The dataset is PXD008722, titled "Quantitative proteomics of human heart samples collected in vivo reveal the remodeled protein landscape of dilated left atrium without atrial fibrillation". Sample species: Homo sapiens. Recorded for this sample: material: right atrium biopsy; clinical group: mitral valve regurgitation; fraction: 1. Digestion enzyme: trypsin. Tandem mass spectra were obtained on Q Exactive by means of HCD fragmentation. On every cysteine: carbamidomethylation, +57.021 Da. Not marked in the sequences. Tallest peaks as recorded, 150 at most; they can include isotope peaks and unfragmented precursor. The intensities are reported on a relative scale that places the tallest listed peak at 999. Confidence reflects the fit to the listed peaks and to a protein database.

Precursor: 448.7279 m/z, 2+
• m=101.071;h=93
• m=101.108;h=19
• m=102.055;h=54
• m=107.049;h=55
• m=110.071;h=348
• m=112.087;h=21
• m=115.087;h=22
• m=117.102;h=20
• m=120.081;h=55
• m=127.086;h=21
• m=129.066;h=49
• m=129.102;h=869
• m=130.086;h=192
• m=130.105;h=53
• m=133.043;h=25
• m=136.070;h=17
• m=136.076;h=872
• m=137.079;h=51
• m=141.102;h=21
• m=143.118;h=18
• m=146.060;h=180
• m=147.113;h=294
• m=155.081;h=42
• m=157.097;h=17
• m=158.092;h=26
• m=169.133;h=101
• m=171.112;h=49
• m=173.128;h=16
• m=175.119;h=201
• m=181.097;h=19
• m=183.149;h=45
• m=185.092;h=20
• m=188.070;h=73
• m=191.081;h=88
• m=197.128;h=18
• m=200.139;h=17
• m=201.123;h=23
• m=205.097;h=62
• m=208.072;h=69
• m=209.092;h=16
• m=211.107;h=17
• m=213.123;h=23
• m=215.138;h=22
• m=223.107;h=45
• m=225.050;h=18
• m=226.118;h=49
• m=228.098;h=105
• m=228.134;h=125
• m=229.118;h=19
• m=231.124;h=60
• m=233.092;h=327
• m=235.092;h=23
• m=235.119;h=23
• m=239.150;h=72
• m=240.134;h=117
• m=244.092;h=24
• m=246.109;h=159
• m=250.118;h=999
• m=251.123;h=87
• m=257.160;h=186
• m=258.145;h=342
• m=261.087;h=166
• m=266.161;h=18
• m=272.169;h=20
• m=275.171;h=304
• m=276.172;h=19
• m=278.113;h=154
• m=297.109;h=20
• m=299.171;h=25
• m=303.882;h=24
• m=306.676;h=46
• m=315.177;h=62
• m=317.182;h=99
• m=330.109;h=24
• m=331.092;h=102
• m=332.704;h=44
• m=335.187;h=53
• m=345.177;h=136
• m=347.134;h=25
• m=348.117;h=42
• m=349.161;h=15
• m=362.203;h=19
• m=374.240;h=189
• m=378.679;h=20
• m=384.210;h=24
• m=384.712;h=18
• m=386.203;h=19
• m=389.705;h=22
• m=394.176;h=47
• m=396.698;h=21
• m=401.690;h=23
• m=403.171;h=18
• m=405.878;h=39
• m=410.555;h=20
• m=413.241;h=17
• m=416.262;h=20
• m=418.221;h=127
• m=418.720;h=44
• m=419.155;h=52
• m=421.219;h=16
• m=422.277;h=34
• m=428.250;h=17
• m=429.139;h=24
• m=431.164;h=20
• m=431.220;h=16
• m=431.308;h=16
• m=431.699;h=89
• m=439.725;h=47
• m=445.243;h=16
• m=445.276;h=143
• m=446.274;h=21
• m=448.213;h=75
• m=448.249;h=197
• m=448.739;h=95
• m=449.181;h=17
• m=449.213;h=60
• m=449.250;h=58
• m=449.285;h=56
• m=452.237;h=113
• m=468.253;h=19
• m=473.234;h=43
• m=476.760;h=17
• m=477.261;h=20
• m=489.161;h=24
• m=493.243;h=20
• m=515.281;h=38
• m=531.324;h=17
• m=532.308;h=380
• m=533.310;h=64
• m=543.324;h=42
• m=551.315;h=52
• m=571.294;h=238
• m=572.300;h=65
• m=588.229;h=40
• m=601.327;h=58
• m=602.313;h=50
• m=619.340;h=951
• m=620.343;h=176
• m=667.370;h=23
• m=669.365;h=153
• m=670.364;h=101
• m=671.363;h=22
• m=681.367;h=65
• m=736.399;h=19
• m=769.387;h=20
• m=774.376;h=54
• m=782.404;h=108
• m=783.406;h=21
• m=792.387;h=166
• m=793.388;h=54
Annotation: 147.113: y(1) +K, 275.171: y(2) +Q, 374.240: y(3) +V, 445.276: y(4) +A, 532.308: y(5) +S, 619.340: y(6) +S, 782.404: y(7) +Y, 278.113: b(2) +NY, 129.102: y(1)-H2O, 130.086: y(1)-NH3, 257.160: y(2)-H2O, 258.145: y(2)-NH3, 428.250: y(4)-NH3, 515.281: y(5)-NH3, 601.327: y(6)-H2O, 602.313: y(6)-NH3, 261.087: b(2)-NH3, 347.134: b(3)-H2O, 348.117: b(3)-NH3, 250.118: a(2), 439.725: precursor-H2O^2, 143.118: internal AV-CO, 171.112: internal AV, 200.139: internal VQ-CO, 228.098: internal SSA-H2O, 228.134: internal VQ, 246.109: internal SSA, 299.171: internal AVQ, 345.177: internal SSAV, 386.203: internal SAVQ, 101.071: imm Q, 101.108: imm K, 136.076: imm Y, 130.105: y(1)-H2O isotope, 137.079: imm Y isotope, 251.123: a(2) isotope, 276.172: y(2) isotope, 533.310: y(5) isotope, 620.343: y(6) isotope, 783.406: y(7) isotope
Putative peptide: NYSSAVQK [99%]
Modified residues: none | Calculated mass: 895.4399 Da | Matched intensity: 57% | Backbone bonds with an ion: 7 of 7 | From protein: Oligophrenin-1 (OPHN1, O60890) | Residues: 52-59 | Measured neutral mass: 895.441 Da | Residues the ladder does not order: none